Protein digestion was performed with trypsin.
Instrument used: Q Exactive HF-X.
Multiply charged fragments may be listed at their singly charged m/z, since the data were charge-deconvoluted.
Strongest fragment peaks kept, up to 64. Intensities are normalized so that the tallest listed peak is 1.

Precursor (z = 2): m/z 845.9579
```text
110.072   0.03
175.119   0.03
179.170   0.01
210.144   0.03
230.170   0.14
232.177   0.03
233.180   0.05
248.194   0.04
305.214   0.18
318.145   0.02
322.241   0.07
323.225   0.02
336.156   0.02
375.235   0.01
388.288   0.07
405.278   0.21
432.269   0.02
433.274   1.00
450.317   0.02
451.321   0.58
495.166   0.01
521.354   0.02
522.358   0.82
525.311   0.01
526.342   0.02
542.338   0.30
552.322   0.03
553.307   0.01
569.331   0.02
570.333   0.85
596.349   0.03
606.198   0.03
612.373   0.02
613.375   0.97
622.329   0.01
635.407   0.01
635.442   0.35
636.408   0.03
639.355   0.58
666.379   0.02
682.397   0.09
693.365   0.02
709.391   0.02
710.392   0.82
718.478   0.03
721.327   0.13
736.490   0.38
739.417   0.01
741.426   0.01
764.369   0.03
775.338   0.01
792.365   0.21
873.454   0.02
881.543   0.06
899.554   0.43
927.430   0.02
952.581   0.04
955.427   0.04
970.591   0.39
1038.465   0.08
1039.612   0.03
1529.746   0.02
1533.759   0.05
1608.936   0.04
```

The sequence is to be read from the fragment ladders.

Taking the precursor at m/z 845.9579 with its charge of 2+, we get a neutral mass of 1689.901 Da.

With water plus a proton (19.018) as the starting point, the y ladder from the C-terminus reads:
y1 451.321: +432.303 = K(+304.21)
y2 522.358: +71.037 = A
y3 635.442: +113.084 = L/I
y4 736.490: +101.048 = T
y5 899.554: +163.064 = Y
y6 970.591: +71.037 = A
Spacing between the final y ion and MH+: 720.32 = an open gap

We read the b series from the N-terminus, starting from a proton (1.007):
b1 433.274: +432.267 = Q with the terminal +304.21
b2 570.333: +137.059 = H
b3 721.327: +150.994 = C(+47.98)
b4 792.365: +71.038 = A
b5 955.427: +163.062 = Y

The peptide that matches is [+304.2071]-QHC[+47.9847]AYTIAK[+304.2071], with a calculated mass of 1689.901 Da. The ladders do not distinguish L from I.

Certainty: 90%
Peak identities: [(110.072, "Imm-H"), (305.214, "intact tag"), (318.145, "internal AYT-H2O"), (336.156, "internal AYT"), (405.278, "a1"), (433.274, "b1"), (451.321, "y1"), (522.358, "y2"), (542.338, "a2"), (552.322, "b2-H2O"), (553.307, "b2-NH3"), (570.333, "b2"), (635.442, "y3"), (718.478, "y4-H2O"), (721.327, "b3"), (736.490, "y4"), (764.369, "a4"), (775.338, "b4-NH3"), (792.365, "b4"), (881.543, "y5-H2O"), (899.554, "y5"), (927.430, "a5"), (952.581, "y6-H2O"), (955.427, "b5"), (970.591, "y6"), (1038.465, "b6-H2O")]